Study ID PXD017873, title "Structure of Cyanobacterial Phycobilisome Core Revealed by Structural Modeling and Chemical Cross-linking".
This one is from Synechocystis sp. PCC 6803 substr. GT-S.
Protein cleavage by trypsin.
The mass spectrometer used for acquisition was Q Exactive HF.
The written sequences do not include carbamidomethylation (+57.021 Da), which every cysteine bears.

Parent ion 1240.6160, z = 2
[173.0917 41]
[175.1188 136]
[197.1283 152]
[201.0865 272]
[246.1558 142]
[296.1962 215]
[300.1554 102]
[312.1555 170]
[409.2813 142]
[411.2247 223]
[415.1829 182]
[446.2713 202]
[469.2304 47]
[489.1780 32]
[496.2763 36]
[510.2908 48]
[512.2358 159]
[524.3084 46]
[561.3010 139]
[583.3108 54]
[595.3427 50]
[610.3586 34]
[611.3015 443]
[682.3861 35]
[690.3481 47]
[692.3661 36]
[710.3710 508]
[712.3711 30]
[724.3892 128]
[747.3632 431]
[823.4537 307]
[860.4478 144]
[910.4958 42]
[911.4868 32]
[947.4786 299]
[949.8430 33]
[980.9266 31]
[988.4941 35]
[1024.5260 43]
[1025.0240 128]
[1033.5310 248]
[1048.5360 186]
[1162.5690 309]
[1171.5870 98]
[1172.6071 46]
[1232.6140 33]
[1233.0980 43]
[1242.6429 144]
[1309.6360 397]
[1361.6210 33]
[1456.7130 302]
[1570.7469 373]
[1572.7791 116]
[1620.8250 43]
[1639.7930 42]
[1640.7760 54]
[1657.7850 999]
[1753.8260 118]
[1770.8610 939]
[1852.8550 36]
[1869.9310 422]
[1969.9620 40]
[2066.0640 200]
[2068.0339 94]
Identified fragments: 175.12 is y1, 246.16 is y2, 446.27 is y4, 561.30 is y5, 690.35 is y6, 747.36 is y7, 860.45 is y8, 947.48 is y9, 1048.54 is y10, 1162.57 is y11, 1309.64 is y12, 1456.71 is y13, 1570.75 is y14, 1657.79 is y15, 1770.86 is y16, 1869.93 is y17, 2066.06 is y19, 1033.53 is y19++, 201.09 is b2, 300.16 is b3, 415.18 is b4, 512.24 is b5, 611.30 is b6, 710.37 is b7, 823.45 is b8, 910.50 is b9, 1024.53 is b10, 1171.59 is b11, 1753.83 is y16-NH3, 1025.02 is y19-NH3++, 692.37 is b7-H2O, 173.09 is a2, 583.31 is a6, 197.13 is internal PV, 296.20 is internal PVV, 312.16 is internal VDP, 409.28 is internal PVVL, 411.22 is internal VDPV, 610.36 is internal PVVLSN
Call: AEVDPVVLSNFFNTSLGEDSLAR (0.99)
Modifications: none | Molecular formula: C109H170N28O38 | Precursor mass error: -2.3 ppm | Explained intensity: 88% | Bond coverage: 20 of 22 | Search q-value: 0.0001 | From protein: Slr1506 protein (slr1506, P73946) | Residues: 134-156 | Measured neutral mass: 2479.217 Da | Order not shown by the fragments: A1-E2, S20-L21